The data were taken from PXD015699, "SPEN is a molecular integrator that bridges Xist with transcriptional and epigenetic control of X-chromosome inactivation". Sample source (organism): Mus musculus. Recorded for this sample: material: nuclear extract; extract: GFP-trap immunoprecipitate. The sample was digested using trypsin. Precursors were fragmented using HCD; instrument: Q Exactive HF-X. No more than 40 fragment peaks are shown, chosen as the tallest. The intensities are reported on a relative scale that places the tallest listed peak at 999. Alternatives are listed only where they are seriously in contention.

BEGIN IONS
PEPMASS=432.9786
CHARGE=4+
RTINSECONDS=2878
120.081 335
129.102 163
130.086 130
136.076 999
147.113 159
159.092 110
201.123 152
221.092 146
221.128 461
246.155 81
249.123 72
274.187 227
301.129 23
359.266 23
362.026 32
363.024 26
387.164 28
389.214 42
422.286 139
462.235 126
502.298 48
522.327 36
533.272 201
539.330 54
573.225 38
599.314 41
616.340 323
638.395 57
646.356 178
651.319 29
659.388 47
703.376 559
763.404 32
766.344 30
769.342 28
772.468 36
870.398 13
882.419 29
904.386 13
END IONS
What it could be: {"STDDRGEPVIHYLVK": "very likely, 90%"}
Mods: none
Chemical formula: C76H121N21O25
Matched intensity: 31%
Backbone bonds with an ion: 5 of 14
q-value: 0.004
Species: Mus musculus
Neutral mass: 1727.885 Da
Peaks accounted for:
129.102 y1-H2O
130.086 y1-NH3
136.076 immonium Y
147.113 y1
359.266 y3
387.164 int DDR
522.327 y4
659.388 y5
772.468 y6
Another precursor seems to contribute: YGLAWEK (2+), giving b2 221.092, y3 462.235, y4 533.272, y5 646.356, y6 703.376